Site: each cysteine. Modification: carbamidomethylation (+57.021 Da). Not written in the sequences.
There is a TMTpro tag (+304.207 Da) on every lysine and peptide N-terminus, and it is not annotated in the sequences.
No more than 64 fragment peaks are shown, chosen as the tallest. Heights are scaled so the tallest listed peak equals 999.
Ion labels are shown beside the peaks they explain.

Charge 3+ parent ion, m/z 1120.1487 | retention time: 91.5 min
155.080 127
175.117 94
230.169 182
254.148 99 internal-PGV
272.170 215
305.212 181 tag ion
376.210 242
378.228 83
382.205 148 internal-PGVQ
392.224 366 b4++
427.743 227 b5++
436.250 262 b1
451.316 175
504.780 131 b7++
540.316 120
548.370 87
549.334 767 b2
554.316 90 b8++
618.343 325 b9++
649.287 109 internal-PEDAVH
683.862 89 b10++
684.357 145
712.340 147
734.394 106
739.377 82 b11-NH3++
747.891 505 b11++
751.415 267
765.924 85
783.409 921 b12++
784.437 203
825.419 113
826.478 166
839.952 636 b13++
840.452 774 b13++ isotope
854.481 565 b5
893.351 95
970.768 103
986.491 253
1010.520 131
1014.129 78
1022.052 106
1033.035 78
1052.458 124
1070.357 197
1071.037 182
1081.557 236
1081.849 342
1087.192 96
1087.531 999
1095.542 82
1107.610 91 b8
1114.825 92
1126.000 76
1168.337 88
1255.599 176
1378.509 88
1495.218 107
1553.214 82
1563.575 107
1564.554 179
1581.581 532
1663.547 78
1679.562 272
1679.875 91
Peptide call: MLPHAPGVQMQAIPEDAVHEDS[+79.9663]GDEDGE (confidence 90%)
Formula: C131[13C]7H214N35[15N]2O54PS2; Calculated mass: 3357.4491 Da; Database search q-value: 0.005; Order not shown by the fragments: P3-H4, P6-G7, P14-E28

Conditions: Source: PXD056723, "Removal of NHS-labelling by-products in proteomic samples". The study's record names Homo sapiens and Bos taurus. Experimental condition: strain: Expi293; material: cell line tryptic peptides; treatment: pooled quench conditions; extract: phosphopeptide enriched (Zr IMAC); pooled channels: Tris, hydroxylamine, methylamine quench. The digesting enzyme was trypsin. Instrument: Orbitrap Ascend (fragmentation by HCD).